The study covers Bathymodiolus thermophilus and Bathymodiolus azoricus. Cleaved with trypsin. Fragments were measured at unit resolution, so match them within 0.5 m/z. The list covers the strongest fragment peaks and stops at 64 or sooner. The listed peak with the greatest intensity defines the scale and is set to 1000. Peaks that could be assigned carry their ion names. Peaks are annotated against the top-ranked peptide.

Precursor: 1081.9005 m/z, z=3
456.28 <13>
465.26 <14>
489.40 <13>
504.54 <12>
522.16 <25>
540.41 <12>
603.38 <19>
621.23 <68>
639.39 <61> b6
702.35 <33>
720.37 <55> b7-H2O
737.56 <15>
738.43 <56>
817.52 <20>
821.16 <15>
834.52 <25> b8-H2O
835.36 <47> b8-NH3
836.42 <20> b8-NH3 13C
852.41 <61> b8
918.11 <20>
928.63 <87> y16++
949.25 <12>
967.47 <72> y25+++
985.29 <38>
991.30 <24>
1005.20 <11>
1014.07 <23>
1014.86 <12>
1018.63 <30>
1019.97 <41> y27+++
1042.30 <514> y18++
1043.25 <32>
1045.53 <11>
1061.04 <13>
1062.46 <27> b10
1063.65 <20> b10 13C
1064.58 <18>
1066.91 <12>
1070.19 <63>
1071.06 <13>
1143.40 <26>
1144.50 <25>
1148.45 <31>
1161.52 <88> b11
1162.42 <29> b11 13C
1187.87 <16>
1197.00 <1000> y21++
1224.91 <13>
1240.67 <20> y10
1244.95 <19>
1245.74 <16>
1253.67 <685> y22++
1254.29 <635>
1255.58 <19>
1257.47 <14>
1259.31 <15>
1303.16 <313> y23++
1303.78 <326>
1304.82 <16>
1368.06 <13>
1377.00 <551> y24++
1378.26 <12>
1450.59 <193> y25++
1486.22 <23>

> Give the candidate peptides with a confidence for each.
VSSAFFVNPLVNLSQSEAIYQAFIEKGER
Confidence in the match: 99%

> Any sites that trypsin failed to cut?
1 missed, following K26.

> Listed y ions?
y10, y16, y18, y21, y22, y23, y24, y25 and y27.